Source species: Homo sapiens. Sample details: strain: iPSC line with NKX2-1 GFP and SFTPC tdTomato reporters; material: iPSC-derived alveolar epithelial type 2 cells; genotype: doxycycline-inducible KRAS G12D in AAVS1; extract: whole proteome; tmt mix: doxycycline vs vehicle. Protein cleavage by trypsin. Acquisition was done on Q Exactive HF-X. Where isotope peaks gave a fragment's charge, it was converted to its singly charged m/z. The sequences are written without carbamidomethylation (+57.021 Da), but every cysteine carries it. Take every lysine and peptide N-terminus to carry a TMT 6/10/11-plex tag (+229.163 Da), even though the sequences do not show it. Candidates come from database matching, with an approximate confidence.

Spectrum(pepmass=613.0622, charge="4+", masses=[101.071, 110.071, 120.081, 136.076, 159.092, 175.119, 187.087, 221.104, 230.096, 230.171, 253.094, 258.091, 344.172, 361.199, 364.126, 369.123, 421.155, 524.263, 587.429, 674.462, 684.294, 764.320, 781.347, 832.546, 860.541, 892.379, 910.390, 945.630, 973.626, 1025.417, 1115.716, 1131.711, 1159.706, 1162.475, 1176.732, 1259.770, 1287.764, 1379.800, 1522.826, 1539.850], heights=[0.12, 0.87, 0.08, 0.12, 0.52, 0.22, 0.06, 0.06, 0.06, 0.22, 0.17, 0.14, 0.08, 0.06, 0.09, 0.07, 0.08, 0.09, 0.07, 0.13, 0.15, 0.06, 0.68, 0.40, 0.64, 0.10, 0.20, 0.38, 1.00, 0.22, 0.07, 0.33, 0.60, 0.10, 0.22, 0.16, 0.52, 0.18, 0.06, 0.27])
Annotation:
101.07,immonium Q
110.07,immonium H
136.08,immonium Y
159.09,immonium W
175.12,y(1)
230.10,int PC-CO
230.17,intact tag
253.09,int HD
258.09,int PC
344.17,y(2)-NH3
361.20,y(2)
421.16,int PCY
524.26,y(3)
587.43,b(1)
674.46,b(2)
684.29,y(4)
764.32,y(5)-NH3
781.35,y(5)
832.55,a(3)
860.54,b(3)
892.38,y(6)-H2O
910.39,y(6)
945.63,a(4)
973.63,b(4)
1025.42,y(7)
1131.71,a(5)
1159.71,b(5)
1162.48,y(8)
1259.77,a(6)
1287.76,b(6)
1522.83,b(8)-NH3
1539.85,b(8)
Rank 1: KSWLWQHDEPCYWR (0.99)
Formula: C109[13C]8H163N27[15N]2O27S
Monoisotopic mass: 2448.2203 Da
Intensity explained: 92%
Bond coverage: 13 of 13
Protein: Small ribosomal subunit protein mS34 (MRPS34, P82930)
Protein's organism: Homo sapiens
Observed mass: 2448.220 Da
Order taken from the database: none